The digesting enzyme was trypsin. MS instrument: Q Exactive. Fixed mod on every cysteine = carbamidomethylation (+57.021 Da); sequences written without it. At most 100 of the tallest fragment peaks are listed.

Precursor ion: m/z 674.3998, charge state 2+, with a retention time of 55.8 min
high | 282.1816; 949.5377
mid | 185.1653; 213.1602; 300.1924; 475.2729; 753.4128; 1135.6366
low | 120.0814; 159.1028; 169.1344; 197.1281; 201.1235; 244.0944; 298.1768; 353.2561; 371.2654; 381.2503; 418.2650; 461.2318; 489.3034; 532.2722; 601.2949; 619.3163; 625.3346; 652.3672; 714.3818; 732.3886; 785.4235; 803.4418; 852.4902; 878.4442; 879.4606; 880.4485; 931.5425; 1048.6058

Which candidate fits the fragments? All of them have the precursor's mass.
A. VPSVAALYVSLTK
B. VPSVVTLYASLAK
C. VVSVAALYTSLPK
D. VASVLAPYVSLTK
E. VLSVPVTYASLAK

Select E (VLSVPVTYASLAK).

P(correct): 99%
Explained peaks:
949.54  y9
282.18  b3-H2O
185.17  a2
213.16  b2
1135.64  y11
300.19  b3
753.41  y7
475.27  y9 2+
381.25  b4-H2O
418.27  y4
489.30  y5
1048.61  y10
169.13  int(VP-CO)
197.13  int(VP)
652.37  y6
201.12  y2-NH3
298.18  int(PVT)
852.49  y8